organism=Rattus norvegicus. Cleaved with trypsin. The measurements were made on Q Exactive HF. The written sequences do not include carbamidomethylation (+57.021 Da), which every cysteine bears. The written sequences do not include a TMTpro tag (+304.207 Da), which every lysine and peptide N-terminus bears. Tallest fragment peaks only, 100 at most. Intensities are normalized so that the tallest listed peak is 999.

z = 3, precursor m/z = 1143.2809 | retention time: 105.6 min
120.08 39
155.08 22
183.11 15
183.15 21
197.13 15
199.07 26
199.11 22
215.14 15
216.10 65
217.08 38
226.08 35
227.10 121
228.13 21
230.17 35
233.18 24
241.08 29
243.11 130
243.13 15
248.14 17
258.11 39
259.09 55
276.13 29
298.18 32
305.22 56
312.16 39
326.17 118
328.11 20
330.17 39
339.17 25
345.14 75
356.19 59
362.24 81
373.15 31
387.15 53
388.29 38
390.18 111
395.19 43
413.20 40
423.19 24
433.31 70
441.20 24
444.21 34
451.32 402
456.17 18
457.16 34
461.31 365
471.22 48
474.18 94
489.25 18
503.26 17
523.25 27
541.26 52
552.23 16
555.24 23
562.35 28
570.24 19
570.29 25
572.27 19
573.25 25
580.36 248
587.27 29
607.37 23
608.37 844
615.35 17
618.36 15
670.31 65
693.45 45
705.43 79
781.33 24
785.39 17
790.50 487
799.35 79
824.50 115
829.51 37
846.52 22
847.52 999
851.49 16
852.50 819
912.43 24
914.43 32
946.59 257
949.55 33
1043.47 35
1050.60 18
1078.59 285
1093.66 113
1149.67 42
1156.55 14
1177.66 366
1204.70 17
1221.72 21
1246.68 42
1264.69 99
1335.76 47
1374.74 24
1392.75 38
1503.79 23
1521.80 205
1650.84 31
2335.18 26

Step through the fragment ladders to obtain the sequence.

With m/z 1143.2809 and charge 3+, the precursor has a neutral mass of 3426.821 Da.

Beginning at water plus a proton (19.018), read the y ions from the C-terminus:
y1 451.32: +432.30 = K(+304.21)
y2 580.36: +129.04 = E
y3 693.45: +113.09 = L/I
y4 790.50: +97.05 = P
y5 847.52: +57.02 = G
y6 946.59: +99.07 = V
y7 1093.66: +147.07 = F
y8 1221.72: +128.06 = Q
y9 1335.76: +114.04 = N
Final y -> MH+: 2092.07 = a gap, not read here

b ladder, starting at 1.007 for a proton, read from the N-terminus:
b1 362.24: +361.23 = G with the terminal +304.21
b2 461.31: +99.07 = V
b3 608.37: +147.06 = F
b4 705.43: +97.06 = P
b5 852.50: +147.07 = F
b6 949.55: +97.05 = P
b7 1078.59: +129.04 = E
b8 1177.66: +99.07 = V
b9 1264.69: +87.03 = S
b10 1392.75: +128.06 = Q
b11 1521.80: +129.05 = E
b12 1650.84: +129.04 = E
b? 2335.18: +684.34 = a gap, not read here

Across the two ladders, b 1650.84 to the complement of y 1335.76: 442.24 = a gap, not read here

From these steps alone: GVFPFPEVSQEE[442.24 Da]NQFVGPLEK. I and L are not distinguished.

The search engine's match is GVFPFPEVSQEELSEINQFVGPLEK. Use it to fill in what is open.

442.24: LSEI, 442.243 by calculation
Total: 3426.821 Da calculated, 3426.821 Da from the precursor.

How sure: 99%
Interpreted peaks: 120.08 imm(F), 155.08 int. GP, 199.07 int. SE-18, 199.11 int. PE-28, 215.14 int. EL-28, 216.10 int. SQ, 217.08 int. SE, 227.10 int. PE, 228.13 int. IN, 241.08 int. EE-18, 243.11 int. NQ, 243.13 int. EL, 248.14 int. QF-28, 258.11 int. QE, 259.09 int. EE, 276.13 int. QF, 305.22 whole tag, 312.16 int. ELS-18, 326.17 int. PEV, 330.17 int. ELS, 345.14 int. SQE, 356.19 int. INQ, 362.24 b1, 387.15 int. QEE, 390.18 int. NQF, 413.20 int. PEVS, 433.31 a2, 444.21 int. EVSQ, 451.32 y1, 461.31 b2, 471.22 int. PFPE, 474.18 int. SQEE, 489.25 int. FPFP, 503.26 int. INQF, 541.26 int. PEVSQ, 562.35 y2-18, 570.29 int. PFPEV, 580.36 y2, 608.37 b3, 670.31 int. PEVSQE, 693.45 y3, 705.43 b4, 790.50 y4, 824.50 a5, 829.51 y5-18, 847.52 y5, 852.50 b5, 946.59 y6, 949.55 b6, 1050.60 a7, 1078.59 b7, 1093.66 y7, 1149.67 a8, 1177.66 b8, 1204.70 y8-17, 1221.72 y8, 1246.68 b9-18, 1264.69 b9, 1335.76 y9, 1374.74 b10-18, 1392.75 b10, 1503.79 b11-18, 1521.80 b11, 1650.84 b12, 2335.18 b18